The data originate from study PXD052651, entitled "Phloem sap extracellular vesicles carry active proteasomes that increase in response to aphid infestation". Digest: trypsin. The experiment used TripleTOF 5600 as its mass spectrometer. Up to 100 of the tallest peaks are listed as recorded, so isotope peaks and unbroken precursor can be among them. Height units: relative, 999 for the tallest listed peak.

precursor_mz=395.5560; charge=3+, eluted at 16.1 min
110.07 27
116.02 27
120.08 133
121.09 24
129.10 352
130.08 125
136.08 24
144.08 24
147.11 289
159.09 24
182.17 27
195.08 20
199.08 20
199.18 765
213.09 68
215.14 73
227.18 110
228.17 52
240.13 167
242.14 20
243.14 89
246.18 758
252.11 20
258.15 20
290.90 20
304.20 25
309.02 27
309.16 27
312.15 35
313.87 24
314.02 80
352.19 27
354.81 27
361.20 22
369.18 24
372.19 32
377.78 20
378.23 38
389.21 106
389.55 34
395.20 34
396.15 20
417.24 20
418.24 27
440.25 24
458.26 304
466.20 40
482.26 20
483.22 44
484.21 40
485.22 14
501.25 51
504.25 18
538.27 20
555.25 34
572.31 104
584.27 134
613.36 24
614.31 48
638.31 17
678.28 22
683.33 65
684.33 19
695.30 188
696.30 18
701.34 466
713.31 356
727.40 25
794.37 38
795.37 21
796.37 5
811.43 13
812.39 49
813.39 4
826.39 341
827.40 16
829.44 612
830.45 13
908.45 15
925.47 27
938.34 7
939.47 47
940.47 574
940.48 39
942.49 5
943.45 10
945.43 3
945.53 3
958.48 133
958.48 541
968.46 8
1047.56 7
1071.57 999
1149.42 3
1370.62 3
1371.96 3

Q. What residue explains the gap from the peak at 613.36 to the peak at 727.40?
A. The residue matching the gap of 114.04 is asparagine (N), residue mass 114.04.

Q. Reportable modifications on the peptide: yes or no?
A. None.

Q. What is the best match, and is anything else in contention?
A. IIEKENPDVK
Match confidence: 99%

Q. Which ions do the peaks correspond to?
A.
  129.10 y1-H2O
  147.11 y1
  199.18 a2
  213.09 int(PD)
  215.14 int(IE-CO)
  227.18 b2
  228.17 y2-H2O
  240.13 int(EK-H2O)
  243.14 int(IE)
  246.18 y2
  258.15 int(EK)
  372.19 int(KEN)
  440.25 y4-H2O
  458.26 y4
  572.31 y5
  613.36 b5
  683.33 y6-H2O
  701.34 y6
  727.40 b6
  811.43 y7-H2O
  829.44 y7
  830.45 y7 isotope
  939.47 b8
  940.47 y8-H2O
  940.48 b8 isotope
  958.48 y8
  1071.57 y9

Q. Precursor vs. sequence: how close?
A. Compared with the calculated m/z (395.5556), the error amounts to +1.1 ppm.

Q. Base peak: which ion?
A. m/z 1071.57 represents y9, namely the last 9 residues (IEKENPDVK), charge 1+.

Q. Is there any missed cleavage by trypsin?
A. 1 found, after K4.

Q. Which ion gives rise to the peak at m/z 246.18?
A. Peak at m/z 246.18, assigned y2: the last 2 residues (VK), charge 1+.